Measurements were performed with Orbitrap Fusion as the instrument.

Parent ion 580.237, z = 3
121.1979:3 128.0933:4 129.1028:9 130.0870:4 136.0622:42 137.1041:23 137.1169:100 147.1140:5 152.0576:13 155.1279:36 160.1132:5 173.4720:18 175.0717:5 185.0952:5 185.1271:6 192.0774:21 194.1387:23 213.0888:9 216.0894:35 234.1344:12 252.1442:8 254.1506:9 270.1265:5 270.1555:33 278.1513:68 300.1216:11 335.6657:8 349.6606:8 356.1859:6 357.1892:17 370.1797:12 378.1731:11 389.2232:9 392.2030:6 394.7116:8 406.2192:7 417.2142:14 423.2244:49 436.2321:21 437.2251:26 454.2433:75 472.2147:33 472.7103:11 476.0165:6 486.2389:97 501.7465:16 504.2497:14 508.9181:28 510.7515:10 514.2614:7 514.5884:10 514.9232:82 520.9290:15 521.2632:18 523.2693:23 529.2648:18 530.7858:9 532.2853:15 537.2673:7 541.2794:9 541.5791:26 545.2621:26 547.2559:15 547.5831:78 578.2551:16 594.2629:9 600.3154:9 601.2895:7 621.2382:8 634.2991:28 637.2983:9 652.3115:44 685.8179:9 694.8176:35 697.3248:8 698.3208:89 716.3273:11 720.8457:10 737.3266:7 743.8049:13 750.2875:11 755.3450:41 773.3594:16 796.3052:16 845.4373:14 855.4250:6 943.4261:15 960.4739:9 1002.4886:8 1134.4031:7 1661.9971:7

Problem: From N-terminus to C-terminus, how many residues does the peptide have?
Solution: The peptide has 14 residues.

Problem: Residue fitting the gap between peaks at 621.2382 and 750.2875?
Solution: They sit 129.0493 apart, and that matches glutamate (E) (residue mass 129.0426).

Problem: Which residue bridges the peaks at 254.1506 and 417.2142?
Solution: The spacing of 163.0636 matches tyrosine (Y), whose residue mass is 163.0633.

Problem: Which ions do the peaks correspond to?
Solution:
137.1169	y1-H2O
155.1279	y1
185.0952	int(PS)
194.1387	int(GK[Label:13C(6)15N(2)])
213.0888	int(PD)
252.1442	y2-H2O
254.1506	b2
270.1555	y2
300.1216	int(PSD)
349.6606	b6-H3PO4++
357.1892	y3
378.1731	b7-H3PO4++
389.2232	a3
394.7116	y7-H3PO4++
406.2192	int(PDGK[Label:13C(6)15N(2)])
417.2142	b3
423.2244	y8-H3PO4++
436.2321	y4-H2O
437.2251	y4-NH3
454.2433	y4
472.2147	y8++
472.7103	y8++ iso1
486.2389	b4-H3PO4
510.7515	b9-H3PO4++
523.2693	y5-H3PO4
529.2648	y10-H3PO4++
547.5831	parent-H3PO4+++
578.2551	y10++
594.2629	b10-H3PO4++
621.2382	y5
652.3115	y6-H3PO4
698.3208	b6-H3PO4
743.8049	b13-H3PO4++
750.2875	y6
755.3450	b7-H3PO4
796.3052	b6
845.4373	y8-H3PO4
943.4261	y8
960.4739	y9-H3PO4

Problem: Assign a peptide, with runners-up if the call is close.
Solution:
1. R[Label:13C(6)15N(4)]SYS[Phospho]PDGK[Label:13C(6)15N(2)]ES[Phospho]PSDK[Label:13C(6)15N(2)] 0.99

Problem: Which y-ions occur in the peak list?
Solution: y1, y2, y3, y4, y5, y6, y8 and y10.

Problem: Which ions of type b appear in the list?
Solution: b2, b3 and b6.